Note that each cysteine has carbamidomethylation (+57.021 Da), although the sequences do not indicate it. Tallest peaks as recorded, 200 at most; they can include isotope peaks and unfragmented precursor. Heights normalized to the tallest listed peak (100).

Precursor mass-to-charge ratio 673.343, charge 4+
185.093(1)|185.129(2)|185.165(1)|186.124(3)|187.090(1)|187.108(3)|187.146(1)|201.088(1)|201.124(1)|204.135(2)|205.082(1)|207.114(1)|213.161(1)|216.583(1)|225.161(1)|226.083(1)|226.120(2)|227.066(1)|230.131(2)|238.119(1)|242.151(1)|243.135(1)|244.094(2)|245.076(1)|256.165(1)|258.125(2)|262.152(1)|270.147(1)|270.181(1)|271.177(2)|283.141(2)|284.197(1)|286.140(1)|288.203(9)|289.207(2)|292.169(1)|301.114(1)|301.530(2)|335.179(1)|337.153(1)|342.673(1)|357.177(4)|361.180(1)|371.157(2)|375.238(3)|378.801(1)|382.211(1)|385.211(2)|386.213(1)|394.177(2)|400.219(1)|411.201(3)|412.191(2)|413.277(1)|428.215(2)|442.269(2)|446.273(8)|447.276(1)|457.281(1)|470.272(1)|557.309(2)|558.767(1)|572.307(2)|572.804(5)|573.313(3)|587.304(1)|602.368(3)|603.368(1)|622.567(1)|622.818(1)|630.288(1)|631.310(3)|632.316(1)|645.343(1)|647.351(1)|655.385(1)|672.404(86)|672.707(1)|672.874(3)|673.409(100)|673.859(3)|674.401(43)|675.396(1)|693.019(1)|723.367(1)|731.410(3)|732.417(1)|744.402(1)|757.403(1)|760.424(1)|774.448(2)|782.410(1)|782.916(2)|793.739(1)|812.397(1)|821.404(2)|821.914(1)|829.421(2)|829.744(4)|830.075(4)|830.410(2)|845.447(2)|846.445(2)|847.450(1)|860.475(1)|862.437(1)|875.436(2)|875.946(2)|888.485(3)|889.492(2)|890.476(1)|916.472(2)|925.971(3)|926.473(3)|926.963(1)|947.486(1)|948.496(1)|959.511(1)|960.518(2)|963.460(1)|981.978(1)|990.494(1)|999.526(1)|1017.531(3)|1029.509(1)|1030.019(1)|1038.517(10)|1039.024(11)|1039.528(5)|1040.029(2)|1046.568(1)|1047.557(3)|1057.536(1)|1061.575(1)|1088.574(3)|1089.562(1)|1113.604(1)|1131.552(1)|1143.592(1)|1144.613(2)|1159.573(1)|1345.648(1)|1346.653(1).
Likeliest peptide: SVQDGKPQTGEVRYGLEDEGVALSR
Chance of being right: 0.90
Modifications: none; Formula: C113H184N34O42; Intensity explained: 17%; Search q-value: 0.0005; Residues whose order the peaks leave open: S1-V2, Q3-K6, P7-Q8, G10-E11, V12-G15, L16-D18, G20-V21, S24-R25
Ions assigned:
262.152: y2
375.238: y3
446.273: y4
602.368: y6
731.410: y7
1088.574: y10
782.410: y14++
875.436: y16++
925.971: y17++
1038.517: y19++
187.108: b2
829.421: y8-NH3
1029.509: y19-H2O++
412.191: b4-H2O
284.197: int(VAL)
286.140: int(GEV)
301.114: int(QDG)
357.177: int(EGVA)
447.276: y4 M+1
603.368: y6 M+1
732.417: y7 M+1
782.916: y14++ M+1
875.946: y16++ M+1
926.473: y17++ M+1
1030.019: y19-H2O++ M+1
1039.024: y19++ M+1
1039.528: y19++ M+2
1040.029: y19++ M+3

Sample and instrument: The sample was sourced from Streptomyces peucetius subsp. caesius. The digestion used trypsin. Mass spectrometer: Q Exactive HF. Fragmentation method: HCD.